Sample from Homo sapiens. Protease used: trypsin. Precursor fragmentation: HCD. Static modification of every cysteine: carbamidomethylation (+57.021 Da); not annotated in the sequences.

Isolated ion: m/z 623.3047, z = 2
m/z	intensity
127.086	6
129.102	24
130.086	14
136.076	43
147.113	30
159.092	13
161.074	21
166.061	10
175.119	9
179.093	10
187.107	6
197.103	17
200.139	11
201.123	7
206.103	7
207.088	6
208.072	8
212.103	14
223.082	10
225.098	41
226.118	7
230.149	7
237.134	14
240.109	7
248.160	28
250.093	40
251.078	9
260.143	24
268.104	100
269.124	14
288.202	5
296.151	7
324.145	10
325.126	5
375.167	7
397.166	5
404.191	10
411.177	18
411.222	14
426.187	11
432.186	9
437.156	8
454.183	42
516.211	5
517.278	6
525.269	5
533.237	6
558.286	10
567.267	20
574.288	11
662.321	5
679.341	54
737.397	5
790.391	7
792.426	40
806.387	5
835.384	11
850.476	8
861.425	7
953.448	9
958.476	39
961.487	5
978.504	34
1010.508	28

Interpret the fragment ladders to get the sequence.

A neutral mass of 1244.595 Da follows from the precursor at m/z 623.3047 with charge 2+.

y series, C-terminal residue first, counted from water plus a proton (19.018):
y1 147.113: +128.095 = K
y2 248.160: +101.047 = T
y3 411.222: +163.062 = Y
y4 525.269: +114.047 = N
y6 679.341: +154.072 = a gap that may be G + P (this step gives no order)
y7 792.426: +113.085 = L/I
y8 978.504: +186.078 = W
Gap between the last y ion and the whole peptide (MH+): 267.10 = an unread stretch

b series read N-terminus first; origin at a proton (1.007):
b? 268.104: +267.097 = an unread stretch
b? 454.183: +186.079 = W
b? 567.267: +113.084 = L/I
b? 835.384: +268.117 = a gap that may be H + M (this step gives no order)
Going from the last b ion to the whole peptide (MH+ minus water): 392.21 = an unread stretch

Putting the steps together: <gap 267.097>WL<gap 154.072>NYTK. This is not a full sequence. L is written for L/I.

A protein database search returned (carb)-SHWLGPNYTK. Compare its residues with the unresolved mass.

(carb)-SH accounts for the 267.097 gap (calc. 267.097).
GP accounts for the 154.072 gap (calc. 154.074).
Peptide mass: 1244.594 Da (calculated).

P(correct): 0.99
Fragment assignments: y1-H2O at 129.102; y1-NH3 at 130.086; imm. Y at 136.076; y1 at 147.113; imm. W at 159.092; int PN at 212.103; y2-H2O at 230.149; a2 at 240.109; y2 at 248.160; b2-H2O at 250.093; b2 at 268.104; int GPN at 269.124; int HW-CO at 296.151; int HW at 324.145; int PNY at 375.167; y3 at 411.222; a3 at 426.187; int GPNY at 432.186; b3 at 454.183; y4 at 525.269; y9 2+ at 558.286; b4 at 567.267; y6 at 679.341; y7 at 792.426; b7 at 835.384; y8 at 978.504